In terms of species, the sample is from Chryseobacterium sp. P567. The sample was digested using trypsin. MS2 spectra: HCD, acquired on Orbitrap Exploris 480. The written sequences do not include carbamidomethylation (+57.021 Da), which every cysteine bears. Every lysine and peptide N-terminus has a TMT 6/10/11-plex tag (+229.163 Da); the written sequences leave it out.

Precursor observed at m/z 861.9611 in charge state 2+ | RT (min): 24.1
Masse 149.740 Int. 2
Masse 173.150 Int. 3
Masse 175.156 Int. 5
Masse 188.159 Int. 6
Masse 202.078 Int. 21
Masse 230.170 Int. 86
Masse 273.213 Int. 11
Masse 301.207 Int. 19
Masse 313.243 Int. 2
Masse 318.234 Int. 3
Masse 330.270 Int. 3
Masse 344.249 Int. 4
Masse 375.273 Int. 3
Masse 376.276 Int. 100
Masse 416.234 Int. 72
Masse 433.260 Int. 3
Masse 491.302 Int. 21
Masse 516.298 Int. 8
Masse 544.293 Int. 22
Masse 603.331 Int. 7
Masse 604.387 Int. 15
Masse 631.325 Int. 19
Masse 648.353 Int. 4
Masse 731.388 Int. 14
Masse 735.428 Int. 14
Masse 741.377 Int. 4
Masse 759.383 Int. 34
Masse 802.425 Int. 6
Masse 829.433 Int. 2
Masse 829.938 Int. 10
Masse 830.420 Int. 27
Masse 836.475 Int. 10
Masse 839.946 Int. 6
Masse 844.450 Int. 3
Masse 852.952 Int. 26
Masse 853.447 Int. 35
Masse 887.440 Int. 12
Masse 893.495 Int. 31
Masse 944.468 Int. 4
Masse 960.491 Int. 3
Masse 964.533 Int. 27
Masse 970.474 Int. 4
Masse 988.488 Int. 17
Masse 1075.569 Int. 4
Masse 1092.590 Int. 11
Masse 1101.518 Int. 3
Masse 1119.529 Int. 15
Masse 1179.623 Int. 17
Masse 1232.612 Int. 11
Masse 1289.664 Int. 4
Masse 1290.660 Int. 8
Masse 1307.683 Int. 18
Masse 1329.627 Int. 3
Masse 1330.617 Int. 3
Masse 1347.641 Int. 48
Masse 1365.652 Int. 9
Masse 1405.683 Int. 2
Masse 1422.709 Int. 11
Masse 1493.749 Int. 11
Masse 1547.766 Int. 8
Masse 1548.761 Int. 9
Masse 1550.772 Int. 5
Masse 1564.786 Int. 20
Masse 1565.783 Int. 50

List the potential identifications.
ADQSQAGTMLDK [0.99]

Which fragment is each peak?
- 376.276: y1
- 230.170: cleaved tag
- 416.234: b2
- 1347.641: b11
- 853.447: prec-NH3++
- 759.383: b5
- 893.495: y6
- 830.420: b6
- 964.533: y7
- 852.952: prec-H2O++
- 544.293: b3
- 491.302: y2
- 301.207: b1
- 631.325: b4
- 1307.683: y10
- 1179.623: y9
- 988.488: b8
- 604.387: y3
- 1119.529: b9
- 731.388: a5
- 735.428: y4
- 887.440: b7
- 1232.612: b10
- 1422.709: y11
- 273.213: a1
- 1092.590: y8
- 836.475: y5
- 516.298: a3
- 1290.660: y10-NH3
- 603.331: a4
- 802.425: a6
- 741.377: b5-H2O
- 970.474: b8-H2O
- 1289.664: y10-H2O
- 1075.569: y8-NH3
- 960.491: a8
- 1330.617: b11-NH3
- 1101.518: b9-H2O
- 1329.627: b11-H2O
- 1405.683: y11-NH3

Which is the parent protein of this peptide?
DNA translocase FtsK (EU348_22085, A0A411DTH7, Chryseobacterium indologenes), residues 50 to 61; it is shared, with other genes numbering 5.

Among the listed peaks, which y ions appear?
y1, y2, y3, y4, y5, y6, y7, y8, y9, y10 and y11.

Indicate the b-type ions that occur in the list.
b1, b2, b3, b4, b5, b6, b7, b8, b9, b10 and b11.

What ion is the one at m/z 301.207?
m/z 301.207: b1, the first residue (A), charge 1+.